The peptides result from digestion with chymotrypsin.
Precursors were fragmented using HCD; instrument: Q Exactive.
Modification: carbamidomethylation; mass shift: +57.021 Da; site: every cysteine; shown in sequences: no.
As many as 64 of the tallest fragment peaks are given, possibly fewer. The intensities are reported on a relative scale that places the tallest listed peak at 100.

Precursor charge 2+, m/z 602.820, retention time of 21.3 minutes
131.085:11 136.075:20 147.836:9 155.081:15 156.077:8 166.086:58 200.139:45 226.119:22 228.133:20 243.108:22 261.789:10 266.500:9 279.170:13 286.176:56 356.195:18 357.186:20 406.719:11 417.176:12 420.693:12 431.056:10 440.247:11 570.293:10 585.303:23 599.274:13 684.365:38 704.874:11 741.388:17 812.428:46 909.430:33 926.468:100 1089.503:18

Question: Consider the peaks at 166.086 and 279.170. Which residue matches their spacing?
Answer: The spacing comes out at 113.084. That corresponds to leucine or isoleucine (L/I), residue mass 113.084.

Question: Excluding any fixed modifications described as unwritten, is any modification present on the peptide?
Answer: None.

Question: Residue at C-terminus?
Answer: Phenylalanine, F.

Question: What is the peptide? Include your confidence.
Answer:
- NKNLDVGANIF (99%)

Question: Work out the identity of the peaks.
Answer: 166.086: y1, 279.170: y2, 357.186: b3, 585.303: b5, 684.365: b6, 741.388: b7, 812.428: b8, 406.719: b8++, 926.468: b9, 226.119: b2-NH3, 909.430: b9-NH3, 200.139: internal NL-CO, 228.133: internal NL, 243.108: internal GAN, 356.195: internal GANI

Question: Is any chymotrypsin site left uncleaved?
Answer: 1 missed, following L4.